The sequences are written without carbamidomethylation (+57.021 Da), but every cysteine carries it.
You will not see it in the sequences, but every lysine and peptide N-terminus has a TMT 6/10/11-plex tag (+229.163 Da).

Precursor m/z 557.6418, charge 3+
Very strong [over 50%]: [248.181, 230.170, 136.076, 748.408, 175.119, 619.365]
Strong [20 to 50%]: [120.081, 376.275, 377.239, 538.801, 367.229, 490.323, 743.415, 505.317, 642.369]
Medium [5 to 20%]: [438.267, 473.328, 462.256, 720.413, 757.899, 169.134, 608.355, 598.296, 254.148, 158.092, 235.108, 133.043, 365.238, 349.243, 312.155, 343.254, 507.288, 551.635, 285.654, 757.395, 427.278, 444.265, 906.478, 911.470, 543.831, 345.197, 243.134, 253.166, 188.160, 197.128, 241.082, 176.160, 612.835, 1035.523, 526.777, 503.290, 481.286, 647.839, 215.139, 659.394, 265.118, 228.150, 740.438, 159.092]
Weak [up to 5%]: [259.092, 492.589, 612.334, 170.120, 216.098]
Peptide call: FLEEYTSQLRR (confidence 0.99)
PTMs: only the fixed ones | Molecular formula: C72[13C]4H120N19[15N]O22 | Precursor mass error: +2.7 ppm | Explained intensity: 56% | Bonds covered: 7 of 10 | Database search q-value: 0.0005 | Source protein: WASH complex subunit 4 (WASHC4, Q2M389) | Location: 34-44 | Protein's organism: Homo sapiens | Precursor neutral mass: 1669.904 Da
Explained peaks:
m/z 120.081: imm(F)
m/z 136.076: imm(Y)
m/z 158.092: y1-NH3
m/z 175.119: y1
m/z 215.139: int(LE-CO)
m/z 216.098: int(SQ)
m/z 230.170: whole tag
m/z 241.082: int(EE-H2O)
m/z 243.134: int(LE)
m/z 259.092: int(EE)
m/z 265.118: int(YT)
m/z 349.243: a1
m/z 377.239: b1
m/z 427.278: y3-NH3
m/z 462.256: y7(2+)
m/z 490.323: b2
m/z 526.777: y8(2+)
m/z 551.635: precursor-H2O(3+)
m/z 619.365: b3
m/z 642.369: y5-NH3
m/z 647.839: y10(2+)
m/z 659.394: y5
m/z 720.413: a4
m/z 743.415: y6-NH3
m/z 748.408: b4
m/z 906.478: y7-NH3
m/z 911.470: b5
m/z 1035.523: y8-NH3

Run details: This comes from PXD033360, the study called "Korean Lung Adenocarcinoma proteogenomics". Biological source: Homo sapiens. Sample details: material: lung tissue; clinical group: never-smoker lung adenocarcinoma without EGFR or ALK alteration; extract: tryptic peptides, high-pH reversed-phase fraction, global proteome; fraction: 8. For digestion, trypsin was used. The fragmentation method was HCD, and the measurements were made on Q Exactive.